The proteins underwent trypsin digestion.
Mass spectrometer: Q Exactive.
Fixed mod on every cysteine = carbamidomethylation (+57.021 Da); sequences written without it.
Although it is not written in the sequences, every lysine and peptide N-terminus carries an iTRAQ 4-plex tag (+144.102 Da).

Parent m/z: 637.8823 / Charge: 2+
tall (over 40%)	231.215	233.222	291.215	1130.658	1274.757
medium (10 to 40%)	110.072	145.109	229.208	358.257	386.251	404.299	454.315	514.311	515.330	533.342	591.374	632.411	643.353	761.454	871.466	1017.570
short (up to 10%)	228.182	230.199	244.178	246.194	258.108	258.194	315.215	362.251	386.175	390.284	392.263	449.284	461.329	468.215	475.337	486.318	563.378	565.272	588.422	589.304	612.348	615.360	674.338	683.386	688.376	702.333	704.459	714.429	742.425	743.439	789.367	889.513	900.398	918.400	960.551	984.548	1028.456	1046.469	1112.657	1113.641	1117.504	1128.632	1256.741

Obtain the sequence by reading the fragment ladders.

Since the precursor at m/z 637.8823 has charge 2+, its neutral mass is 1273.750 Da.

y ladder from the C-terminus, baseline water + proton = 19.018:
y1 291.215: +272.197 = K(+144.10)
y2 404.299: +113.084 = L/I
y3 533.342: +129.043 = E
y4 632.411: +99.069 = V
y5 761.454: +129.043 = E
y6 889.513: +128.059 = Q
y7 960.551: +71.038 = A
y8 1017.570: +57.019 = G
MH+ exceeds the last y ion by 257.19, corresponding to L/I with the terminal +144.10

b series, reading in from the N-terminus, initial value a proton (1.007):
b1 258.194: +257.187 = L/I with the terminal +144.10
b2 315.215: +57.021 = G
b3 386.251: +71.036 = A
b4 514.311: +128.060 = Q
b5 643.353: +129.042 = E
b6 742.425: +99.072 = V
b7 871.466: +129.041 = E
b8 984.548: +113.082 = L/I
Subtract the last b ion from the whole peptide (MH+, less water): 272.20 = K(+144.10)

It matches LGAQEVELK, which is 1273.749 Da by calculation. Telling L from I takes more than these masses.

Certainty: 0.99
Peak annotations:
- tag ion, 145.11
- a1, 230.20
- b1, 258.19
- y1, 291.22
- b2, 315.22
- a3, 358.26
- b3, 386.25
- y2, 404.30
- a4, 486.32
- b4, 514.31
- y3-H2O, 515.33
- y3, 533.34
- a5, 615.36
- y4, 632.41
- b5, 643.35
- a6, 714.43
- b6, 742.43
- y5-H2O, 743.44
- y5, 761.45
- b7, 871.47
- y6, 889.51
- y7, 960.55
- b8, 984.55
- y8, 1017.57
- precursor, 1274.76
Probable second peptide in the scan: SAGASAVLLAK, 2+, precursor 638.40. Ions: y2 362.25, y3 475.34, y4 588.42, b6 589.30, b7 688.38